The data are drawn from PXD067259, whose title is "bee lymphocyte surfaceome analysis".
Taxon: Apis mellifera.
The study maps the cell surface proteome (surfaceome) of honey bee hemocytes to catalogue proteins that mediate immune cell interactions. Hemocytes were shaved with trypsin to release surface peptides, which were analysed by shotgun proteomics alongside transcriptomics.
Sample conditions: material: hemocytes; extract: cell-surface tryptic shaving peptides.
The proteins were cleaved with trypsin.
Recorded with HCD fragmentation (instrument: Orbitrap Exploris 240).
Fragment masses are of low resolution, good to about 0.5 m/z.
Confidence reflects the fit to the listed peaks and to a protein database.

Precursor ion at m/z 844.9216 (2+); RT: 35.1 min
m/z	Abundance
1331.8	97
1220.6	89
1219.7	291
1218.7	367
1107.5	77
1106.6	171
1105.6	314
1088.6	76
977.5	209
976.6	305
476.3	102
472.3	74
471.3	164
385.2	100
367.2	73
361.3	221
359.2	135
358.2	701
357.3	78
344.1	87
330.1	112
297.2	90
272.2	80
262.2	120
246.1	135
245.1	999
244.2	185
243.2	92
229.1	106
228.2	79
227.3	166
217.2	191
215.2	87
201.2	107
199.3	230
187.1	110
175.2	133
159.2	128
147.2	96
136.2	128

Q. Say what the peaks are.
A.
175.2 y_1
217.2 a_2
227.3 b_2-H2O
244.2 y_2-H2O
245.1 b_2
262.2 y_2
330.1 a_3
358.2 b_3
359.2 b_3 iso1
361.3 y_3
471.3 b_4
476.3 y_4
976.6 y_9
977.5 y_9 iso1
1088.6 y_10-NH3
1105.6 y_10
1106.6 y_10 iso1
1218.7 y_11
1219.7 y_11 iso1
1331.8 y_12

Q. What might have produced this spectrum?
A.
1. DELIIEGNSLEDVSR (confident)

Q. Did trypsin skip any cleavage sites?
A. It has none.